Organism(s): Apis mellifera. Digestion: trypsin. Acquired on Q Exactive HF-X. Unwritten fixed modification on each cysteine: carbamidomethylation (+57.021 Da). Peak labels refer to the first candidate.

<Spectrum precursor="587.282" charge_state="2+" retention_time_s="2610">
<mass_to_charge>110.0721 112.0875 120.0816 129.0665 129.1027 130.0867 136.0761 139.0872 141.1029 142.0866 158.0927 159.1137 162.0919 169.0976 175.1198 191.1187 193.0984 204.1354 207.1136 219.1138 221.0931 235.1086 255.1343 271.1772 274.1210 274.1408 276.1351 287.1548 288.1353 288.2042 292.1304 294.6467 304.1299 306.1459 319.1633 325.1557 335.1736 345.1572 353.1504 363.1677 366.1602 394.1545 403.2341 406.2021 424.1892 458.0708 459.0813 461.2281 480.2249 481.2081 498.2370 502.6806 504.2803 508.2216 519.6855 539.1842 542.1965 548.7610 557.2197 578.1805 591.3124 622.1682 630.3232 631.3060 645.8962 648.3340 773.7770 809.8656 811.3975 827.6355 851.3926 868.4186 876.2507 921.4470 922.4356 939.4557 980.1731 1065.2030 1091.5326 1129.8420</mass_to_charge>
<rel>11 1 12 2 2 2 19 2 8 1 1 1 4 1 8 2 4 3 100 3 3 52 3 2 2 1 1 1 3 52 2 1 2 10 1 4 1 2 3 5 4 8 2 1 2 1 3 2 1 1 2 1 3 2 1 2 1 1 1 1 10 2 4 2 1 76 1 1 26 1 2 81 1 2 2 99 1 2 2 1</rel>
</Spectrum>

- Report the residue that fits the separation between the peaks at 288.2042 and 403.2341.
  Subtraction gives 115.0299, which matches the residue mass of aspartate (D) (115.0269).

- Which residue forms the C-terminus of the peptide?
  Arginine, i.e. R.

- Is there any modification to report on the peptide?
  No.

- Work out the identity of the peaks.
  175.1198 → y1 +R
288.2042 → y2 +L
403.2341 → y3 +D
504.2803 → y4 +T
591.3124 → y5 +S
648.3340 → y6 +G
811.3975 → y7 +Y
406.2021 → y7 2+
868.4186 → y8 +G
939.4557 → y9 +A
235.1086 → b2 +SF
306.1459 → b3 +A
363.1677 → b4 +G
158.0927 → y1-NH3
271.1772 → y2-NH3
287.1548 → y5-H2O 2+
630.3232 → y6-H2O
631.3060 → y6-NH3
851.3926 → y8-NH3
921.4470 → y9-H2O
922.4356 → y9-NH3
461.2281 → y9-H2O 2+
288.1353 → b3-H2O
345.1572 → b4-H2O
508.2216 → b5-H2O
207.1136 → a2
335.1736 → a4
129.0665 → int AG
191.1187 → int FA-CO
193.0984 → int GY-CO
219.1138 → int FA
221.0931 → int GY
276.1351 → int FAG
292.1304 → int AGY
112.0875 → imm. R-NH3
120.0816 → imm. F
136.0761 → imm. Y

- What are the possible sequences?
  SFAGYGSTDLR, probability 99%